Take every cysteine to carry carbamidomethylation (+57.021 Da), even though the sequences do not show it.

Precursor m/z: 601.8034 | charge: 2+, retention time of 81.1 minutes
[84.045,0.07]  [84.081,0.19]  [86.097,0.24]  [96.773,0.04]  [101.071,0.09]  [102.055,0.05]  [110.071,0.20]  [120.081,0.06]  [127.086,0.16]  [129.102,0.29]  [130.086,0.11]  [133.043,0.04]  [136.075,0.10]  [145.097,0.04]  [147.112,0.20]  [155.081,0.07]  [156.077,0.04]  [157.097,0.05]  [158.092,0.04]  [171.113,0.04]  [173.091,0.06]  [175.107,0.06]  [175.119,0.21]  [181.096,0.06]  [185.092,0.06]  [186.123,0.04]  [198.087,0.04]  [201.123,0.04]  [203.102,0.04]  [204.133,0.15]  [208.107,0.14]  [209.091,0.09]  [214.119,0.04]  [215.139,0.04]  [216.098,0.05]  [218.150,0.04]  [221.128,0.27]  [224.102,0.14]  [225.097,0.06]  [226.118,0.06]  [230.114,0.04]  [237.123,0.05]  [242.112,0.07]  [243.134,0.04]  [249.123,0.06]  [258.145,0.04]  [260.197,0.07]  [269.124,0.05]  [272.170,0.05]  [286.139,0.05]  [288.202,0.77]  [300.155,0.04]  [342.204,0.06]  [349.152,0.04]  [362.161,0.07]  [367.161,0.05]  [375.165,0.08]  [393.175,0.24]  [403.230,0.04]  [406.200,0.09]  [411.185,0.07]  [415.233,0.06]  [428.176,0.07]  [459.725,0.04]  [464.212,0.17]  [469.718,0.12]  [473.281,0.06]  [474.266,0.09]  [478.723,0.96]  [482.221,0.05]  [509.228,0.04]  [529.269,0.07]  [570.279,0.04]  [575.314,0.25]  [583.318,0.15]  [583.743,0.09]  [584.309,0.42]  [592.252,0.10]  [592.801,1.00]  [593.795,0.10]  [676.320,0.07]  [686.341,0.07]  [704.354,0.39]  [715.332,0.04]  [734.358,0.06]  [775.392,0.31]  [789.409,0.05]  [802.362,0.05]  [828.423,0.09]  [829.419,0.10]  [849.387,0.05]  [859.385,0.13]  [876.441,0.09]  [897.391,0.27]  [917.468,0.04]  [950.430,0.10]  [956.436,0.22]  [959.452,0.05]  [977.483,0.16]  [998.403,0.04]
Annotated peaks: 175.119 y1 +R, 288.202 y2 +L, 403.230 y3 +D, 474.266 y4 +A, 575.314 y5 +T, 704.354 y6 +E, 775.392 y7 +A, 876.441 y8 +T, 977.483 y9 +T, 226.118 b2 +QP, 158.092 y1-NH3, 686.341 y6-H2O, 208.107 b2-H2O, 209.091 b2-NH3, 411.185 b4-NH3, 482.221 b5-NH3, 897.391 b9-H2O, 101.071 a1, 592.801 precursor-H2O^2+, 300.155 PTT internal, 84.045 imm(E-H2O), 86.097 imm(L/I), 102.055 imm(E)
Leading candidate: QPTTAETADLR
ID confidence: 0.99
Alternatives: none
Elemental formula: C49H83N15O20 | Monoisotopic mass: 1201.5939 Da | Intensity explained: 38% | Residues the ladder does not order: Q1-P2

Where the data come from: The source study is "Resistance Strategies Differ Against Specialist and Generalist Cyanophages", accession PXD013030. Sample conditions: organism: Synechococcus; treatment: cyanophage infection. Proteolysis was carried out with trypsin. Mass spectrometer Q Exactive, fragmentation HCD.